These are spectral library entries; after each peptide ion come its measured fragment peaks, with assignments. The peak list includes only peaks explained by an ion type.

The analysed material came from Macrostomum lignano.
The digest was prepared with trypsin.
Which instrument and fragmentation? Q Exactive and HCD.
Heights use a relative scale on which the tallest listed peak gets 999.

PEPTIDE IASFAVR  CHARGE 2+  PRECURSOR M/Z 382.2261
120.081 454 immonium F
143.118 121 int(AV-CO)
157.133 821 a2
158.092 135 y1-NH3
171.113 74 int(AV)
175.119 652 y1
185.128 379 b2
207.113 142 int(SF-CO)
235.107 115 int(SF)
257.161 171 y2-NH3
306.144 216 int(ASF)
328.198 108 y3-NH3
345.224 221 y3
492.292 170 y4
579.324 999 y5
632.351 145 y6-H2O
650.361 801 y6
Assignment confidence: almost certain, 99%